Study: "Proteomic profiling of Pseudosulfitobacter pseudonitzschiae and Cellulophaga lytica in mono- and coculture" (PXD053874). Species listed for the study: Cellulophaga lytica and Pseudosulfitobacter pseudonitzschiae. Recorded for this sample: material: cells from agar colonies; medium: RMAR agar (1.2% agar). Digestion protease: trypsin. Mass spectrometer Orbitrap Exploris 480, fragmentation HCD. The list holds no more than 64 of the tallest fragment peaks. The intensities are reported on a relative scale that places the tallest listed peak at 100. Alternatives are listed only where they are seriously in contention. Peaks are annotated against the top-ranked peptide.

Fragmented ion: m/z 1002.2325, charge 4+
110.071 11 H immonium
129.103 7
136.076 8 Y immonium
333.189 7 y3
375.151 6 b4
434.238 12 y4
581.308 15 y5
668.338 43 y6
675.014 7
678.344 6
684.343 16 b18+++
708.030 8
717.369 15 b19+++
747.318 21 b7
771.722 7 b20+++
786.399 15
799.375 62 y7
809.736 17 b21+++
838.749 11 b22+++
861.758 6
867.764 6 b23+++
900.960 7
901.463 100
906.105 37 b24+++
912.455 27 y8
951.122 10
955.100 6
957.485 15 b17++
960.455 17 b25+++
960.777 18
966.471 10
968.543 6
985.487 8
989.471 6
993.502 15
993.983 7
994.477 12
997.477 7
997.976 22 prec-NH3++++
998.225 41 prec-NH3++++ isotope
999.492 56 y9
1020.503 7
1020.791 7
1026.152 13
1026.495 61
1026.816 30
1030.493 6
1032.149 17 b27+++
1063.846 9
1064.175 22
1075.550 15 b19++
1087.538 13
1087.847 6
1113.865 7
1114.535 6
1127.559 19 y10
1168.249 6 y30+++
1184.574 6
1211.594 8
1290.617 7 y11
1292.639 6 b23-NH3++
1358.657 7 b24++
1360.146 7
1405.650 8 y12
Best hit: SADTEKDPTEILRWGLTHVYNSSDYQSIMSFTSAR (almost certain, 99%)
Modifications: none
Calculated mass: 4004.8851 Da
Explained intensity: 54%
Backbone bonds with an ion: 19 of 34
Protein: Glycosyl hydrolase family 32 domain protein (Celly_0406, F0RIB5)
Neutral mass: 4004.901 Da
Residues whose order the peaks leave open: S1-T4, K6-D7, P8-T17, S33-R35